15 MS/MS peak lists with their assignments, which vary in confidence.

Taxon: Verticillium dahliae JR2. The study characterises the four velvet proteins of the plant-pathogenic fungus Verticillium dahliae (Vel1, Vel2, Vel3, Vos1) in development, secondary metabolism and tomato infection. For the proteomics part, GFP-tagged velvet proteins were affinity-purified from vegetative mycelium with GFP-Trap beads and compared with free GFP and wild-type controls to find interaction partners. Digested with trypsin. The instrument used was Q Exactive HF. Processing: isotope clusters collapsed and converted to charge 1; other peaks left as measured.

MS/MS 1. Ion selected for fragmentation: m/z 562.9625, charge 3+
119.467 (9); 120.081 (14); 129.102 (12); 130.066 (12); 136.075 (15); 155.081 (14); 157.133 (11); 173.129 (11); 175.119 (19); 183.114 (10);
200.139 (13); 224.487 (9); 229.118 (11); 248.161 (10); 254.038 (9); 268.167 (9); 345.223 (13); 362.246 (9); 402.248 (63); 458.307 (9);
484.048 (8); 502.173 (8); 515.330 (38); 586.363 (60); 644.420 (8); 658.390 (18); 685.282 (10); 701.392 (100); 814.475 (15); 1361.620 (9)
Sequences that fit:
1. N(+0.98)GTDGSLGVAIDAIGAVR [good]
2. NGTDGSLGVAIDAIGAVR picked at isotope +1 [speculative]
Organism: Verticillium dahliae
Order not fixed by the main ion series: N1-A10, A16-V17
Matched peaks (top candidate): y1 175.12, internal ID 229.12, y3 345.22, y4 402.25, y5 515.33, y6 586.36, b8-H2O 685.28, y7 701.39, y8 814.48

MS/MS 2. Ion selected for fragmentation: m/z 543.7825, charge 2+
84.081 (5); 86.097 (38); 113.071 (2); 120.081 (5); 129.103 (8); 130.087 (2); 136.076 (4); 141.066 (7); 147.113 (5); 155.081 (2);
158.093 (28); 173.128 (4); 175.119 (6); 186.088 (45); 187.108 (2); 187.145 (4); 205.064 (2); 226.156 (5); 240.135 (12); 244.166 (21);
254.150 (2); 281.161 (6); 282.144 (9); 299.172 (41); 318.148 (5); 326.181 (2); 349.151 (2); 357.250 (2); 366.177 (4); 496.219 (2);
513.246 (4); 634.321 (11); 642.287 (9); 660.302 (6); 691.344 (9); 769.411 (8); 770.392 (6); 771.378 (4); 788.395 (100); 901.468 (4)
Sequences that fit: none found

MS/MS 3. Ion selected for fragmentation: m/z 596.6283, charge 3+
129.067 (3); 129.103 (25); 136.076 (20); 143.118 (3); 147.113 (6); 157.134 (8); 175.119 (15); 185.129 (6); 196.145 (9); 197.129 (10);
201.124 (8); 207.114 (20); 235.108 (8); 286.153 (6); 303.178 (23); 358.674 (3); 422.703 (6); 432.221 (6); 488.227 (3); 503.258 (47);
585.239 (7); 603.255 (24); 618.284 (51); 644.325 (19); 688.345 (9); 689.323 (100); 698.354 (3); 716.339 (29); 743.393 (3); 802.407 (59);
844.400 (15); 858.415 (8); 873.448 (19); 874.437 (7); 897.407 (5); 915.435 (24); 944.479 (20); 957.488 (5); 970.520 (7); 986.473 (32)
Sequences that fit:
1. KQC(+57.02)AN(+0.98)LQAAIADAEQR [good]
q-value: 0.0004
Order not fixed by the main ion series: K1-A4
Matched peaks: internal AI-CO 157.13, y1 175.12, internal AI 185.13, y2-NH3 286.15, y2 303.18, b6(2+) 358.67, b7(2+) 422.70, y3 432.22, b4 488.23, y4 503.26, b5-H2O 585.24, b5 603.26, y5 618.28, a6 688.35, y6 689.32, b6 716.34, y7 802.41, b7 844.40, y8 873.45, b8 915.44, y9 944.48, b9 986.47

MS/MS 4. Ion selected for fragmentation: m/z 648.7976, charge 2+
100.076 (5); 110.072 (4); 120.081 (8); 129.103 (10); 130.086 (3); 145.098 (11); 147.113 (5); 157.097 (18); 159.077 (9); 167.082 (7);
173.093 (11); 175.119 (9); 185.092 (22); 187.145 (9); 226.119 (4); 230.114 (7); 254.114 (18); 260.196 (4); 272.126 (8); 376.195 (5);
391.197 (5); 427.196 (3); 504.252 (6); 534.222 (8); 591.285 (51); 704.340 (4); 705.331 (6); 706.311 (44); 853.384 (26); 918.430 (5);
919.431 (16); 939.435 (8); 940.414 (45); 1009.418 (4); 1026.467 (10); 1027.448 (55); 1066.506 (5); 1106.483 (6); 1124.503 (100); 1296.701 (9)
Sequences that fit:
1. ATPSSFN(+0.98)SQSNR [good]
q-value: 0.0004
Organism: Verticillium dahliae
Order not fixed by the main ion series: A1-T2, S10-N11
Matched peaks: F immonium 120.08, a2 145.10, internal PS-CO 157.10, internal PS-H2O 167.08, b2 173.09, y1 175.12, internal PS 185.09, internal PSS-H2O 254.11, internal PSS 272.13, y3 376.20, y7(2+) 427.20, y4 504.25, internal PSSFN(+0.98) 534.22, b6 591.29, b7 706.31, y7 853.38, y8 940.41, y9 1027.45, y10-H2O 1106.48, y10 1124.50

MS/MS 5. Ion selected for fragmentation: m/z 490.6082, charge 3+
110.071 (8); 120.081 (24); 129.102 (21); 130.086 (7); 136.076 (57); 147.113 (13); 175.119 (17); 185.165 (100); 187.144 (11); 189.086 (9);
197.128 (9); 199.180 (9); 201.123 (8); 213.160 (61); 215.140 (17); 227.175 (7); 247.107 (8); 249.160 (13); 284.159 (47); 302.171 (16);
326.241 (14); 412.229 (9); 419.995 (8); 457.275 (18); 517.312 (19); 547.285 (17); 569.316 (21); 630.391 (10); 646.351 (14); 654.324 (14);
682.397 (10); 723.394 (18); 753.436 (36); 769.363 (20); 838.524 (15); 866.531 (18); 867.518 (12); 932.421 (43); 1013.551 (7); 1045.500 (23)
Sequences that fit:
1. VLLVLYDGGQH(+57.02)AK [fair]
Matched peaks: H immonium 110.07, y1-H2O 129.10, y1-NH3 130.09, Y immonium 136.08, y1 147.11, a2 185.17, internal LL-CO 199.18, y2-NH3 201.12, b2 213.16, internal LL 227.18, b3 326.24, y3 412.23, y6 654.32, y7 769.36, y8 932.42, y9 1045.50

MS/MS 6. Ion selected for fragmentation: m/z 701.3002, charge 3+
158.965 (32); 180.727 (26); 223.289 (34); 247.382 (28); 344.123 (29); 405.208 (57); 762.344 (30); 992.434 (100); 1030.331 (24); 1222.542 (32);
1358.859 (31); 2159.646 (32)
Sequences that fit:
1. NNDGSYTQTQTEYGHSGNK picked at isotope +1 [tentative]
Matched peaks: b3 344.12, y4 405.21, y7 762.34, y9 992.43

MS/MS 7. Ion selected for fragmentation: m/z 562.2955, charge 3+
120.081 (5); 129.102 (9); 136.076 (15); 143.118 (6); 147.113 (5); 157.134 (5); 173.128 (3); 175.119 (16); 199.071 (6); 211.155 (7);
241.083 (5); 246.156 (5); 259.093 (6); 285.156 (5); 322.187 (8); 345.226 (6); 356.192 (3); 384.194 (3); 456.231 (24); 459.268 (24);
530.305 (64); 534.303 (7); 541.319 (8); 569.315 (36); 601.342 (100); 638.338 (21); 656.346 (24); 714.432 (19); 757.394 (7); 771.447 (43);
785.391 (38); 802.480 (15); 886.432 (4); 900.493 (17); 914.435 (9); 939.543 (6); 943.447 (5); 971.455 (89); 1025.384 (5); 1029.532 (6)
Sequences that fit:
1. (+57.02)-RQNLSEEGLAANVAR [fair]
Matched peaks: y1 175.12, internal EE-H2O 241.08, y2 246.16, internal EE 259.09, internal ANV 285.16, y3 345.23, internal QNL 356.19, b6-H2O(2+) 384.19, b3 456.23, y4 459.27, y5 530.31, a4 541.32, b4 569.32, y6 601.34, b5-H2O 638.34, b5 656.35, y7 714.43, a6 757.39, y8 771.45, b6 785.39, a7 886.43, y9 900.49, b7 914.44, b8 971.46, y10 1029.53

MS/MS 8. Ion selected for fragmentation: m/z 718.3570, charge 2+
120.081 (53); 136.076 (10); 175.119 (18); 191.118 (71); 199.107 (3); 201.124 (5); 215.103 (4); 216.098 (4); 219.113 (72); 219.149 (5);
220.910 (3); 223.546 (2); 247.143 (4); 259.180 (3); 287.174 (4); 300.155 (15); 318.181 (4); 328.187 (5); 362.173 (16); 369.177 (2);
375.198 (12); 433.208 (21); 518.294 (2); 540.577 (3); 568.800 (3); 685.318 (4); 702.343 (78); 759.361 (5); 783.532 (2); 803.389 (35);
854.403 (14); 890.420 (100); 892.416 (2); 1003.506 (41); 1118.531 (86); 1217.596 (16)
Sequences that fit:
1. AFVDLSTPTEAER [firm]
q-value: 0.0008
Organism: Verticillium dahliae
Cleavage: one end was not made by the enzyme
Order not fixed by the main ion series: A1-F2, P8-E10, A11-E12
Matched peaks: F immonium 120.08, y1 175.12, a2 191.12, internal TP 199.11, internal LS 201.12, internal VD 215.10, b2 219.11, internal FV-CO 219.15, internal FV 247.14, internal TPT 300.16, b3 318.18, internal VDL 328.19, internal FVD 362.17, y3 375.20, b4 433.21, y6-NH3 685.32, y6 702.34, y7 803.39, y8 890.42, y9 1003.51, y10 1118.53, y11 1217.60

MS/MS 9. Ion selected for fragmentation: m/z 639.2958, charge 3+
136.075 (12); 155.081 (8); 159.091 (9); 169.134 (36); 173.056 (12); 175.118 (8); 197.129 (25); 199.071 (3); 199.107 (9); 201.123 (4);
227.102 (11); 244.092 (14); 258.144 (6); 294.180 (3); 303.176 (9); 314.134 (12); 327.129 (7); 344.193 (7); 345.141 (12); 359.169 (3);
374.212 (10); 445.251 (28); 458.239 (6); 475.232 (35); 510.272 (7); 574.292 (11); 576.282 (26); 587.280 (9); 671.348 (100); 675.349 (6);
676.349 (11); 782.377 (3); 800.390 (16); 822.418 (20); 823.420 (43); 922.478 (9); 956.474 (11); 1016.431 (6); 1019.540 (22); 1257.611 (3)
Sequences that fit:
1. DGATPTDPGFGVEPEAAAGR picked at isotope +1 [good]
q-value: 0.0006
Order not fixed by the main ion series: D1-G2, P5-D7, P8-F10, A18-G19
Matched peaks: internal PG 155.08, b2 173.06, y1 175.12, internal TP 199.11, internal EP 227.10, b3 244.09, y3 303.18, internal PTD 314.13, b4-H2O 327.13, b4 345.14, internal PGFG 359.17, y4 374.21, y5 445.25, internal PGFGV 458.24, y6 574.29, internal PGFGVE 587.28, y7 671.35, y8-H2O 782.38, y8 800.39, y10 956.47, b11 1016.43, y13 1257.61

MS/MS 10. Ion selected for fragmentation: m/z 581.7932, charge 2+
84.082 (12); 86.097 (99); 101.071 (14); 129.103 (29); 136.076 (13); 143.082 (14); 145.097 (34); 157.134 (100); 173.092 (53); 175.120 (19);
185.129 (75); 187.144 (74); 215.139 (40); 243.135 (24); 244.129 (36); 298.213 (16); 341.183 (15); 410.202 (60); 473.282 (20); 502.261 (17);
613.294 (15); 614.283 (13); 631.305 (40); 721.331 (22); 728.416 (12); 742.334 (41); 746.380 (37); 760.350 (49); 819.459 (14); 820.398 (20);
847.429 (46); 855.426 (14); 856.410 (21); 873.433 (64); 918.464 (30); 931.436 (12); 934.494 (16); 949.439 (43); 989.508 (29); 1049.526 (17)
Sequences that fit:
1. TAAATGTDQGLR picked at isotope +1 [good]
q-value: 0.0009
Order not fixed by the main ion series: T1-A2, G6-D8, Q9-L11
Matched peaks: L/I immonium 86.10, Q immonium 101.07, a2 145.10, b2 173.09, y1 175.12, b3 244.13, y4 473.28, y7 746.38, y8 847.43, y9 918.46, y10 989.51

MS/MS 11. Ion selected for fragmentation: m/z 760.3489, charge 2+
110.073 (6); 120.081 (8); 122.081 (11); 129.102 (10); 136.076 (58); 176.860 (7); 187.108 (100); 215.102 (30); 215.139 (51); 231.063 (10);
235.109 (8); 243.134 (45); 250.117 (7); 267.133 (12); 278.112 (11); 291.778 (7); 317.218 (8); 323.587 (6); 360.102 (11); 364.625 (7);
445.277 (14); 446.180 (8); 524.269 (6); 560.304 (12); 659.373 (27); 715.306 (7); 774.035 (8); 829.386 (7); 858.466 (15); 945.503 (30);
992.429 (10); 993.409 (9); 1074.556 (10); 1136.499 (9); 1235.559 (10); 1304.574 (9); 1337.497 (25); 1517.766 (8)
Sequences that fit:
1. DVDDESAQVDQGLK picked at isotope +1 [firm]
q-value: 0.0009
Organism: Verticillium dahliae
Order not fixed by the main ion series: D1-V2, A7-Q8, G12-K14
Matched peaks: y1-H2O 129.10, a2 187.11, b2 215.10, internal DD 231.06, y3 317.22, internal DDE 360.10, y4 445.28, y5 560.30, y6 659.37, y8 858.47, y9 945.50, y10 1074.56

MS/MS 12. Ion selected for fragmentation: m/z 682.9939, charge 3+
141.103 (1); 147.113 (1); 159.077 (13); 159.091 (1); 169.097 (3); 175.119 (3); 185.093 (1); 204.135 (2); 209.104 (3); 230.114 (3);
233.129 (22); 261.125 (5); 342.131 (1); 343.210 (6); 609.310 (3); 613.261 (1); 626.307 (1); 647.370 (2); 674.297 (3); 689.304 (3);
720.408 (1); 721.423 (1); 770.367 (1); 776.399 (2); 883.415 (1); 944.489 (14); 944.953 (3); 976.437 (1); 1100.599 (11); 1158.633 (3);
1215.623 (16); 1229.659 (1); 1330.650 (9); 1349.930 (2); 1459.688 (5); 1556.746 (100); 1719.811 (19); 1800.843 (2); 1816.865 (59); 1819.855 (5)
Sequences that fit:
1. SAAPYPEDDRPAPLNYGGR picked at isotope +1 [firm]
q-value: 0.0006
Order not fixed by the main ion series: S1-A2, P11-A12, P13-G18
Matched peaks: internal AP-CO 141.10, b2 159.08, internal AP 169.10, y1 175.12, b3 230.11, internal PY-CO 233.13, internal PY 261.13, internal PED 342.13, internal PEDDR 613.26, y14-NH3(2+) 770.37, y7 776.40, y9 944.49, y10 1100.60, y11 1215.62, y12 1330.65, y13 1459.69, y14 1556.75, y15 1719.81, y16 1816.87

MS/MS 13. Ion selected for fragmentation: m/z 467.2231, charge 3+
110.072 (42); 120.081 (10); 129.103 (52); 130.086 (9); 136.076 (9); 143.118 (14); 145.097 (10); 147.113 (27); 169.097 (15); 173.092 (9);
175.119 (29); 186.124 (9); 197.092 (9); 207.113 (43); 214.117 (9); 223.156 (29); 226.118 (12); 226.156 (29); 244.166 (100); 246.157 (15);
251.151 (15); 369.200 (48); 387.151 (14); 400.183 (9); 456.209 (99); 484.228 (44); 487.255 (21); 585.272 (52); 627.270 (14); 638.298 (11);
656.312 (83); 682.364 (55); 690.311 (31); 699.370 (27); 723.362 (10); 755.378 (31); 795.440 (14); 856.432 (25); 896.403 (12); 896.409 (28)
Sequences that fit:
1. VNGSDATVATN(+0.98)GHR [firm]
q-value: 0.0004
Organism: Verticillium dahliae
Order not fixed by the main ion series: V1-N2, G3-A6, G12-H13
Matched peaks: H immonium 110.07, y1 175.12, a2 186.12, b2-NH3 197.09, b2 214.12, y3 369.20, y4 484.23, y5 585.27, b7-H2O 627.27, y6-H2O 638.30, y6 656.31, y7 755.38, y8 856.43

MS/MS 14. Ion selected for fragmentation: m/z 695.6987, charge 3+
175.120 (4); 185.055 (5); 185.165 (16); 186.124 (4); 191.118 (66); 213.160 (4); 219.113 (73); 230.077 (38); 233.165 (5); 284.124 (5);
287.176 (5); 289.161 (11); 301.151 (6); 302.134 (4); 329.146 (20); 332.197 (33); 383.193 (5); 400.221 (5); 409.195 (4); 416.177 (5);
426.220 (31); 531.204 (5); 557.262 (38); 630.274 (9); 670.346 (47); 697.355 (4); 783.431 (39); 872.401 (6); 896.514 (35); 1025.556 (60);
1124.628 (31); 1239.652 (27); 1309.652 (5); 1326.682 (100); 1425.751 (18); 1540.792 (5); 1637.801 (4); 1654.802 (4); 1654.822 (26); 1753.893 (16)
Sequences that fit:
1. AFLVN(+0.98)NVSDVELLLMHNR [tentative]
2. AFLVNN(+0.98)VSDVELLLMHNR [tentative]
Matched peaks (top candidate): y1 175.12, internal LV-CO 185.17, a2 191.12, internal LV 213.16, b2 219.11, internal N(+0.98)N 230.08, internal VSD-H2O 284.12, y2 289.16, internal NVS 301.15, internal VSD 302.13, internal VN(+0.98)N 329.15, b3 332.20, y3-NH3 409.20, internal N(+0.98)NVS 416.18, y3 426.22, y4 557.26, y5 670.35, y6 783.43, y7 896.51, y8 1025.56, y9 1124.63, y10 1239.65, y11-NH3 1309.65, y11 1326.68, y12 1425.75, y14-NH3 1637.80, y14 1654.82, y15 1753.89

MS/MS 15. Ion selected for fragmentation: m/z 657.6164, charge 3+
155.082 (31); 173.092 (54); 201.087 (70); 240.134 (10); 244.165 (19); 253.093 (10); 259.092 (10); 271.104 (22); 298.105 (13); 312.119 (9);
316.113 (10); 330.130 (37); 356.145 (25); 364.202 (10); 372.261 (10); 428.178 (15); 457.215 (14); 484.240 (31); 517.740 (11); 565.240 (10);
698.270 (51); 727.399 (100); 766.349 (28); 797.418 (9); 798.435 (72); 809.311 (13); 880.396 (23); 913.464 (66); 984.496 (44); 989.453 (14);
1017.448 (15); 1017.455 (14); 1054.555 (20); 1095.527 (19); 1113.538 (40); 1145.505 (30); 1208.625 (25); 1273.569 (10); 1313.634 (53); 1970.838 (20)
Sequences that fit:
1. DGQRPPDNHQQPGSADHD [good]
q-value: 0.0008
Cleavage: one end was not made by the enzyme
Order not fixed by the main ion series: D1-R4, P5-D7, P12-D16, H17-D18
Matched peaks: y2-H2O 253.09, y2 271.10, b4 457.22, y7 698.27, b7 766.35, y8-NH3 809.31, b8 880.40, a9 989.45, b9 1017.45, b10 1145.51, b11 1273.57, p 1970.84